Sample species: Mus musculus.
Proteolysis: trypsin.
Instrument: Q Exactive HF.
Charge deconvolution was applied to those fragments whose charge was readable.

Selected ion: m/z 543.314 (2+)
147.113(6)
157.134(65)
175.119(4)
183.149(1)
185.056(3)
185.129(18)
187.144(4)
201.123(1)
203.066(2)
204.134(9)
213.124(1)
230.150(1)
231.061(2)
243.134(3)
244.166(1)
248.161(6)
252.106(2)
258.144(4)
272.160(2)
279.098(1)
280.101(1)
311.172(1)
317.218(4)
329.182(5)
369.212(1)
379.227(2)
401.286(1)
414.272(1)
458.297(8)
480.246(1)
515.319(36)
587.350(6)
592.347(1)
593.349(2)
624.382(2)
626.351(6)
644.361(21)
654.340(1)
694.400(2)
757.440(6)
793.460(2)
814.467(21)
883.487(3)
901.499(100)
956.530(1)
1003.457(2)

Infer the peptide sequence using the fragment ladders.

Precursor m/z 543.314 at 2+ works out to 1084.613 Da neutral mass.

For the y series, read from the C-terminus and start from water plus a proton (19.018):
y1 147.113: +128.095 = K
y2 248.161: +101.048 = T
y4 458.297: +210.136 = tentatively L/I + P, order unknown
y5 515.319: +57.022 = G
y6 644.361: +129.042 = E
y7 757.440: +113.079 = L/I
y8 814.467: +57.027 = G
y9 901.499: +87.032 = S
Mass difference, last y ion to MH+: 184.12 = tentatively A + L/I, order unknown

Reading the b ions from the N-terminus, with a proton (1.007) as the start:
b2 185.129: +184.122 = tentatively A + L/I, order unknown
b3 272.160: +87.031 = S
b4 329.182: +57.022 = G

What the steps support is [184.122 Da]SGLEG[210.136 Da]TK; they leave the rest open. Each L may be isoleucine.

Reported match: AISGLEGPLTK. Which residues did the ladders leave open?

184.122 = AI (calculated 184.121)
210.136 = PL (calculated 210.137)
Calculated mass 1084.613 Da; observed 1084.613 Da.

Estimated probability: 0.99
Identified fragments: 147.113 y1; 248.161 y2; 458.297 y4; 515.319 y5; 644.361 y6; 757.440 y7; 379.227 y7^2; 814.467 y8; 901.499 y9; 185.129 b2; 272.160 b3; 329.182 b4; 230.150 y2-18; 626.351 y6-18; 883.487 y9-18; 311.172 b4-18; 157.134 a2; 244.166 a3; 201.123 int. IS; 243.134 int. LE; 258.144 int. ISG; 369.212 int. GPLT